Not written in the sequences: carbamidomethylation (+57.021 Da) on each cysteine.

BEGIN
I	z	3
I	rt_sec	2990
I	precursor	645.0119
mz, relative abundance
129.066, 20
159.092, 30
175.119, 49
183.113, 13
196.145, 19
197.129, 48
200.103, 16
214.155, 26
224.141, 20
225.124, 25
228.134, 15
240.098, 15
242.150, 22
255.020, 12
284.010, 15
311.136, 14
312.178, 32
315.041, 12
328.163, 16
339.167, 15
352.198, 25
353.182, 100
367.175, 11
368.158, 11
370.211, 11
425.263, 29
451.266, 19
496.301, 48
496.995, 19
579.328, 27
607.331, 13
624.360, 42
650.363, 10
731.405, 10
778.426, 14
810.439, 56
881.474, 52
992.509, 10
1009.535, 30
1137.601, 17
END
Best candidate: QLQVQAQQQAWQALHR - confident
Modifications: none
Chemical formula: C84H133N29O24
Monoisotopic mass: 1932.0078 Da
Precursor error: +3.1 ppm
Explained intensity: 76%
Backbone bonds with an ion: 11 of 15
Source protein: Polyamine-modulated factor 1 (PMF1, Q6P1K2)
Position in protein: 177-192
Species: Homo sapiens
Measured neutral mass: 1932.014 Da
Stretches of unproven order: Q1-L2, V4-Q7
Assigned peaks: 175.119 (y1 +R); 312.178 (y2 +H); 425.263 (y3 +L); 496.301 (y4 +A); 624.360 (y5 +Q); 810.439 (y6 +W); 881.474 (y7 +A); 1009.535 (y8 +Q); 1137.601 (y9 +Q); 242.150 (b2 +QL); 370.211 (b3 +Q); 607.331 (y5-NH3); 992.509 (y8-NH3); 224.141 (b2-H2O); 225.124 (b2-NH3); 352.198 (b3-H2O); 353.182 (b3-NH3); 451.266 (b4-H2O); 579.328 (b5-H2O); 650.363 (b6-H2O); 778.426 (b7-H2O); 214.155 (a2); 200.103 (int. QA); 228.134 (int. QV); 328.163 (int. QAQ); 159.092 (immonium W)

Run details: The specimen is from Homo sapiens. These are HCD spectra.